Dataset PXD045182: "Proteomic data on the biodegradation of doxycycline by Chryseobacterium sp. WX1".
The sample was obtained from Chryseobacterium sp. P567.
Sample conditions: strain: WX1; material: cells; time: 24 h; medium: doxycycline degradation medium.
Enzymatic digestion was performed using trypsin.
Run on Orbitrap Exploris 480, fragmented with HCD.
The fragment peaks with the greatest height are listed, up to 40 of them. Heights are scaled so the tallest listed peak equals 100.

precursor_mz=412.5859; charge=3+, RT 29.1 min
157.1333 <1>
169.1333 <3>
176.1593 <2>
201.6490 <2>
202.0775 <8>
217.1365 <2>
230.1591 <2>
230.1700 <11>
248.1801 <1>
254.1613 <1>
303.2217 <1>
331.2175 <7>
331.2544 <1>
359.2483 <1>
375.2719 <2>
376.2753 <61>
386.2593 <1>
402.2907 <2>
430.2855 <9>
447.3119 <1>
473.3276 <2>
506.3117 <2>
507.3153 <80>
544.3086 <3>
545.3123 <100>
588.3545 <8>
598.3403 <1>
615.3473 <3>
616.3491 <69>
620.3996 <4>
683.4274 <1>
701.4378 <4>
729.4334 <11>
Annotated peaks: y1 +K(tmt) (376.28), y2 +M (507.32), y2++ (254.16), y3 +L (620.40), b1 +(tmt)-T (331.22), b2 +V (430.29), b3 +D (545.31), b4 +A (616.35), b5 +L (729.43), y1-NH3 (359.25), b4-H2O (598.34), a1 (303.22), a2 (402.29), a4 (588.35), a5 (701.44), tag ion (230.17)
ID: (tmt)-TVDALMK(tmt) (0.98)
Modified residues: a TMT 6/10/11-plex tag on the N-terminus and a TMT 6/10/11-plex tag on K7
Theoretical neutral mass: 1234.7361 Da
Precursor mass error: -0.2 ppm
Explained intensity: 91%
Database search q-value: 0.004
Precursor neutral mass: 1234.736 Da
Residues whose order the peaks leave open: none